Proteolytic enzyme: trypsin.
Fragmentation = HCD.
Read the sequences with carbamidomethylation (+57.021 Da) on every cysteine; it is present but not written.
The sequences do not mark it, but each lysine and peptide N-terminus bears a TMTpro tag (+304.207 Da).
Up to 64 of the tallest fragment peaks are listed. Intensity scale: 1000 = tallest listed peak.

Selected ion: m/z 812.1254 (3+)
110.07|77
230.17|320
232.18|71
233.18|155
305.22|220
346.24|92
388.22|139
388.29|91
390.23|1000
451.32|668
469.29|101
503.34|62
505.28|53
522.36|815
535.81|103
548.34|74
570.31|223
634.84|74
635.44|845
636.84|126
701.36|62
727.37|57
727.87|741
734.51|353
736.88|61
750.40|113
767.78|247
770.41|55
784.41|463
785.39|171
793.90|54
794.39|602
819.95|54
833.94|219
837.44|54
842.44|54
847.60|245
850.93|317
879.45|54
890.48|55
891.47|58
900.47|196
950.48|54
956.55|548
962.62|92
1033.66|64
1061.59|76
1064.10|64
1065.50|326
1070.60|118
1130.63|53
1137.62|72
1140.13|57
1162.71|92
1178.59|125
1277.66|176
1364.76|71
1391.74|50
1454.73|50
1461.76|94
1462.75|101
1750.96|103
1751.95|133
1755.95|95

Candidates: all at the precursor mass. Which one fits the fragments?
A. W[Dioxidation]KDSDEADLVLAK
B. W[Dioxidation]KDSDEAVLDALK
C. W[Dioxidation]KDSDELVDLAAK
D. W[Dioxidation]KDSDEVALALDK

A

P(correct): 0.90
Explained peaks:
635.44  y3+
522.36  y2+
727.87  b7-H2O++
451.32  y1+
794.39  b8++
956.55  y12++
734.51  y4+
850.93  b9++
847.60  y5+
305.22  cleaved tag
900.47  b10++
785.39  b8-H2O++
636.84  b5++
750.40  KDSD internal
535.81  b3++
1462.75  y11-NH3+
1162.71  y8+
962.62  y6+
548.34  KD internal
1364.76  y10+
1033.66  y7+
701.36  b6++
736.88  b7++
891.47  b10-H2O++
1454.73  b7-H2O+